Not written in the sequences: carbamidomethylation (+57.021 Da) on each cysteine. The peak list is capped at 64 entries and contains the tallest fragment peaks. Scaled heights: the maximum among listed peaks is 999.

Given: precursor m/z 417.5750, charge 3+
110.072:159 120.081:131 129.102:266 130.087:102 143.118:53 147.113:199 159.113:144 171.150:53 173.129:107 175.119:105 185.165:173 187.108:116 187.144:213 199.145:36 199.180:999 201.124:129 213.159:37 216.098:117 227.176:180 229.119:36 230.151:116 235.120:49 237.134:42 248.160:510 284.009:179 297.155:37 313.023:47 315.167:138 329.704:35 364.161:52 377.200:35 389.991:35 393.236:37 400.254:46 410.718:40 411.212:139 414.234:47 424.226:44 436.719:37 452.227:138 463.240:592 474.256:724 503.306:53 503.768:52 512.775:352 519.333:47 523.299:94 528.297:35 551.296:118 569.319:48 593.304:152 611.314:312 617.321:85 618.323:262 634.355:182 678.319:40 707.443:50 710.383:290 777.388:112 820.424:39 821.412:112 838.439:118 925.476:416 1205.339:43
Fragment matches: 147.113 y1; 248.160 y2; 377.200 y3; 474.256 y4; 611.314 y5; 710.383 y6; 838.439 y7; 925.476 y8; 463.240 y8++; 512.775 y9++; 569.319 y10++; 227.176 b2; 129.102 y1-H2O; 130.087 y1-NH3; 230.151 y2-H2O; 229.119 y4-NH3++; 593.304 y5-H2O; 297.155 y5-H2O++; 820.424 y7-H2O; 821.412 y7-NH3; 410.718 y7-H2O++; 411.212 y7-NH3++; 503.768 y9-H2O++; 199.180 a2; 159.113 internal-VS-CO; 185.165 internal-IV-CO; 187.108 internal-VS; 213.159 internal-IV; 216.098 internal-SQ; 235.120 internal-HP; 237.134 internal-VH; 315.167 internal-VSQ; 364.161 internal-HPE; 414.234 internal-VSQV; 452.227 internal-SQVH; 110.072 H immonium
Possible identities:
- LIVSQVHPETK, 99%
Molecular formula: C56H95N15O17; Calculated mass: 1249.7030 Da; Share of listed intensity explained: 75%; Cleavages seen: 10 of 10

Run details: Taxonomy: Homo sapiens. The fragmentation method was HCD.